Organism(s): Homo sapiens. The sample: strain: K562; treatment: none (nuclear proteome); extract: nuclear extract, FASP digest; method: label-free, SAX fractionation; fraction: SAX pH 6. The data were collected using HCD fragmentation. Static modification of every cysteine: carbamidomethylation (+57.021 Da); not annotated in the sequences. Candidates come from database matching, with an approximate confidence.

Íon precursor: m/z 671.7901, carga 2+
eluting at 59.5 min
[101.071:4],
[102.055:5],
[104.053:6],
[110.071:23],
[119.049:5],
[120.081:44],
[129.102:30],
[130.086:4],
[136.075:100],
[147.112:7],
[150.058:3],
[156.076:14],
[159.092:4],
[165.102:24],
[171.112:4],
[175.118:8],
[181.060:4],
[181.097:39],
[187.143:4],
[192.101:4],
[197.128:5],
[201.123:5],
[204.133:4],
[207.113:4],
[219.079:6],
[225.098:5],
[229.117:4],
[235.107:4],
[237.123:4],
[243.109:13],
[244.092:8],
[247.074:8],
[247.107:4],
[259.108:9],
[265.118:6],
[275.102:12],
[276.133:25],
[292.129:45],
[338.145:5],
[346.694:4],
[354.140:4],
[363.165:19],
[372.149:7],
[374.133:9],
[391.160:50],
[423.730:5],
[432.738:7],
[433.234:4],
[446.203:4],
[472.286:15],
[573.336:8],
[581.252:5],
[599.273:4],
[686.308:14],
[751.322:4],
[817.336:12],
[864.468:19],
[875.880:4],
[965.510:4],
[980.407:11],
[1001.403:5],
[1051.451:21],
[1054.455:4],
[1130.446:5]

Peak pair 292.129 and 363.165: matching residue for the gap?
The separation is 71.036, consistent with alanine (A) at residue mass 71.037.

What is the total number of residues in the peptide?
Its length is 11 residues.

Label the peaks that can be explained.
* 156.076 = y1
* 243.109 = y2
* 372.149 = y3
* 599.273 = y5
* 686.308 = y6
* 817.336 = y7
* 980.407 = y8
* 1051.451 = y9
* 292.129 = b2
* 363.165 = b3
* 225.098 = y2-H2O
* 354.140 = y3-H2O
* 581.252 = y10-H2O^2+
* 275.102 = b2-NH3
* 207.113 = int AY-CO
* 219.079 = int MS
* 235.107 = int AY
* 446.203 = int MSNL
* 101.071 = imm(Q)
* 102.055 = imm(E)
* 104.053 = imm(M)
* 110.071 = imm(H)
* 136.075 = imm(Y)

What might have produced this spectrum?
1) YQAYMSNLESH | confident, 99%